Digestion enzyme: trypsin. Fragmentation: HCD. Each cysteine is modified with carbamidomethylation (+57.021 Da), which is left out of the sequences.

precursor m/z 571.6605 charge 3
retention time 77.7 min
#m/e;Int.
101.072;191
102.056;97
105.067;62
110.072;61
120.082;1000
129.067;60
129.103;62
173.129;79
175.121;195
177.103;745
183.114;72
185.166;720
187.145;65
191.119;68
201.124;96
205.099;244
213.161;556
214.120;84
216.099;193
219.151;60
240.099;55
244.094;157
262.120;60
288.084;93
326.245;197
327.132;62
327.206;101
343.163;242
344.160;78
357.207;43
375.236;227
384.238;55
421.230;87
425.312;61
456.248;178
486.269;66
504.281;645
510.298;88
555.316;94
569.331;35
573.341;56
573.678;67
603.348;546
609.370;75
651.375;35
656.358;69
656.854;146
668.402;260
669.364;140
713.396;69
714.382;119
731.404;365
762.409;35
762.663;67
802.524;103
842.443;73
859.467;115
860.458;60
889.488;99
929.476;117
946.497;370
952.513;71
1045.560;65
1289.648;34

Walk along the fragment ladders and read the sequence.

The neutral mass of the precursor (m/z 571.6605, 3+) is 1711.960 Da.

y series from the C-terminal end, starting value H2O + H+ (19.018):
y1 175.121: +156.103 = R
y3 375.236: +200.115 = a gap, perhaps L/I + S, or T + V
y4 504.281: +129.045 = E
y5 603.348: +99.067 = V
y6 731.404: +128.056 = Q
y7 859.467: +128.063 = Q
y8 946.497: +87.030 = S
y9 1045.560: +99.063 = V
What remains between the final y ion and the whole peptide (MH+)? 667.41 = residues left unassigned

b series, N-terminal residue first, counted from a proton (1.007):
b2 213.161: +212.154 = a gap, perhaps L/I + V
b3 326.245: +113.084 = L/I
b4 425.312: +99.067 = V
b6 668.402: +243.090 = a gap, perhaps D + Q, or E + N, or G + W

These singly charged ions give only part of the sequence: (212.154 Da)LV(243.090 Da)VSQQVE(200.115 Da)R. Each L may be isoleucine.

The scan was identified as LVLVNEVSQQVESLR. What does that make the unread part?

212.154 = LV (calculated 212.152)
243.090 = NE (calculated 243.086)
200.115 = SL (calculated 200.116)
The peptide's calculated mass is 1711.947 Da.

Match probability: 99%
Peaks accounted for:
175.121 y1
375.236 y3
504.281 y4
603.348 y5
731.404 y6
859.467 y7
946.497 y8
1045.560 y9
213.161 b2
326.245 b3
425.312 b4
668.402 b6
486.269 y4-H2O
713.396 y6-H2O
714.382 y6-NH3
357.207 y6-H2O++
842.443 y7-NH3
421.230 y7-H2O++
929.476 y8-NH3
651.375 b6-NH3
185.166 a2
173.129 int. SL-CO
183.114 int. SL-H2O
201.124 int. SL
214.120 int. VN
216.099 int. SQ
244.094 int. NE
327.206 int. LVN
343.163 int. VNE
344.160 int. SQQ
456.248 int. LVNE
101.072 imm(Q)
102.056 imm(E)